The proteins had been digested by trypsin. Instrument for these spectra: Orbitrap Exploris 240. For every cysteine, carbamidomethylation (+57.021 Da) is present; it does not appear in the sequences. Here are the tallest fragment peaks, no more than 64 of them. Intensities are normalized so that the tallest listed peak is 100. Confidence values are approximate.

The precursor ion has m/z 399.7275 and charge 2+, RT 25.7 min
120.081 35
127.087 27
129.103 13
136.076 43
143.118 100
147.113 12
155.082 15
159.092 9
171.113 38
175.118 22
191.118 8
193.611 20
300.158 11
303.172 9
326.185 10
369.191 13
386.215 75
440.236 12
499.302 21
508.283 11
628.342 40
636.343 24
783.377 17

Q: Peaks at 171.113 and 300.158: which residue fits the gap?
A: The spacing comes out at 129.045. That corresponds to glutamate (E), residue mass 129.043.

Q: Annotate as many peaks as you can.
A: 127.087 (internal PG-CO); 143.118 (a2); 155.082 (internal PG); 171.113 (b2); 175.118 (y1); 193.611 (y4^2); 300.158 (b3); 369.191 (y4-NH3); 386.215 (y4); 499.302 (y5); 628.342 (y6)

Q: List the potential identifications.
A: GIELPGGR, good

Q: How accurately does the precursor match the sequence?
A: Theoretical m/z 399.7271; mass error +1.1 ppm.

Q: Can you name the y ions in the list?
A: y1, y4, y5 and y6.

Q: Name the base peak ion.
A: m/z 143.118 is labelled a2, which refers to the first 2 residues (GI), charge 1+, minus CO.